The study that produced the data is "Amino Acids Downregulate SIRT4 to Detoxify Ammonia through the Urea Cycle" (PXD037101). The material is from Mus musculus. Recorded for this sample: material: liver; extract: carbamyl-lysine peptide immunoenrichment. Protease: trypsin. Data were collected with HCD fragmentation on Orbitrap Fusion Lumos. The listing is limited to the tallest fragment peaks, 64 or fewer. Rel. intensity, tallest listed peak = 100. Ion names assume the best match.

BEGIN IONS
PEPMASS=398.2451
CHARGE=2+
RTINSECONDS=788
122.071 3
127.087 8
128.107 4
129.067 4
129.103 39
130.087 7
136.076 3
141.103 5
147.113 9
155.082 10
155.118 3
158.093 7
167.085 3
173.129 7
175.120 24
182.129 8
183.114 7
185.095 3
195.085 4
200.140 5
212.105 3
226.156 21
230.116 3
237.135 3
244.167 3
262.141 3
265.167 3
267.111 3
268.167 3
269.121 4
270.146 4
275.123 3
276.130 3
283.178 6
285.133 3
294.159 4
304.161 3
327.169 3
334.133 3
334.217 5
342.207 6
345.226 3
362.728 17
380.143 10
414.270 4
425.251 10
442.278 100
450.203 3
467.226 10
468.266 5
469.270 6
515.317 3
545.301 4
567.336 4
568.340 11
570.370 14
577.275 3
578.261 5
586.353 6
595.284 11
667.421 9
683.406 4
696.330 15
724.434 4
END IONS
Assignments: 175.120: y1 | 345.226: y3 | 442.278: y4 | 570.370: y5 | 667.421: y6 | 334.217: y6 2+ | 362.728: y7 2+ | 129.067: b2 | 158.093: y1-NH3 | 425.251: y4-NH3 | 268.167: internal PGL | 283.178: internal GPK
Peptide candidates:
- AGPKPGLR (confidence 0.99)
Mods: none | Monoisotopic mass: 794.4763 Da | Backbone bonds with an ion: 6 of 7 | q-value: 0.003 | Precursor neutral mass: 794.476 Da